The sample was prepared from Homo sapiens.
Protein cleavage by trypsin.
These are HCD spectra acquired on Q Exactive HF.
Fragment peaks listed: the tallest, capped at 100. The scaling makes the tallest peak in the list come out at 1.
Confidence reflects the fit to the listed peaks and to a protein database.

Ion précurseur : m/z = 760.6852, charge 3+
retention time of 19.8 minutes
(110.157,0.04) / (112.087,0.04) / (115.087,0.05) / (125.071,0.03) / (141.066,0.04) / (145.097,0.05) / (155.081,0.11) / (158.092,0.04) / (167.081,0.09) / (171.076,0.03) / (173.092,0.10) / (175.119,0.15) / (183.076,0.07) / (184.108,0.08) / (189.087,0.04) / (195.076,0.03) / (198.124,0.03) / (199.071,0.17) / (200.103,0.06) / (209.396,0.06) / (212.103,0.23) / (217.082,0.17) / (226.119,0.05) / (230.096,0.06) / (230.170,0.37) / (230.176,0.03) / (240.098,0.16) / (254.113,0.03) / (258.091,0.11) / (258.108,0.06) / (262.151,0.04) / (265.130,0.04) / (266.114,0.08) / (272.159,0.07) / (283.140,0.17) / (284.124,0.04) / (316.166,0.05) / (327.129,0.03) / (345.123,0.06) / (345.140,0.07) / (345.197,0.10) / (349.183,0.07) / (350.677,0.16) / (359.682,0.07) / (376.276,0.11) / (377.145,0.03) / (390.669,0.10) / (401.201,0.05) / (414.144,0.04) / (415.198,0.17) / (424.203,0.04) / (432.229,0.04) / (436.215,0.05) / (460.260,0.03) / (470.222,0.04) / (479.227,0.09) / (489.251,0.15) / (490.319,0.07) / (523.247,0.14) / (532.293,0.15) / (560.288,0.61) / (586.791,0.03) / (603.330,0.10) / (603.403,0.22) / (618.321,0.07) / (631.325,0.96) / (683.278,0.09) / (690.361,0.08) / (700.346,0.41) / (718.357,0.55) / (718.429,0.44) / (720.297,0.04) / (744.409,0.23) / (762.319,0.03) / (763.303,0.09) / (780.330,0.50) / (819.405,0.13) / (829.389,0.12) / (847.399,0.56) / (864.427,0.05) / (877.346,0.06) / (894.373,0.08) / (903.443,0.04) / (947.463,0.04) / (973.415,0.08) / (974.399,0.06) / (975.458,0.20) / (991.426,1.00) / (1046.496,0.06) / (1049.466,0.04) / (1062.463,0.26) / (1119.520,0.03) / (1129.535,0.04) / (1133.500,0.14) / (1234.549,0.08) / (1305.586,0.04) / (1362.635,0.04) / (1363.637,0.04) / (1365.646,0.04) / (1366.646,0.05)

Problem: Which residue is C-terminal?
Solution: R, arginine.

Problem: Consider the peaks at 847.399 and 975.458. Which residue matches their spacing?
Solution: A gap of 128.059 fits glutamine (Q), residue mass 128.059.

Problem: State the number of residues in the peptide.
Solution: Number of residues: 21.

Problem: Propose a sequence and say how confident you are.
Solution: (tmt)-DSGAASEQATAAPNPC(cam)SSSSR [0.99]

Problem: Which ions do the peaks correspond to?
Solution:
  112.087 Imm-R-17
  145.097 internal AT-28
  155.081 internal AT-18
  158.092 y1-17
  173.092 internal AT
  175.119 y1
  184.108 internal PN-28
  189.087 internal SE-28
  199.071 internal SE-18
  200.103 internal QA
  212.103 internal PN
  217.082 internal SE
  230.096 internal PC(cam)-28
  230.170 tag ion
  240.098 internal EQ-18
  258.091 internal PC(cam)
  258.108 internal EQ
  262.151 y2
  283.140 internal APN
  327.129 internal SEQ-18
  345.123 internal PC(cam)S
  345.140 internal SEQ
  345.197 b1
  349.183 y3
  390.669 y7^2+
  432.229 b2
  436.215 y4
  489.251 b3
  523.247 y5
  532.293 a4
  560.288 b4
  603.330 a5
  631.325 b5
  683.278 y6
  690.361 a6
  700.346 b6-18
  718.357 b6
  762.319 y7-18
  763.303 y7-17
  780.330 y7
  819.405 a7
  829.389 b7-18
  847.399 b7
  877.346 y8-17
  894.373 y8
  947.463 a8
  973.415 y9-18
  974.399 y9-17
  975.458 b8
  991.426 y9
  1046.496 b9
  1062.463 y10
  1129.535 b10-18
  1133.500 y11
  1234.549 y12
  1305.586 y13

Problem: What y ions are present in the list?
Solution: y1, y2, y3, y4, y5, y6, y7, y8, y9, y10, y11, y12 and y13.

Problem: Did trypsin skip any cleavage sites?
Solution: The peptide contains none.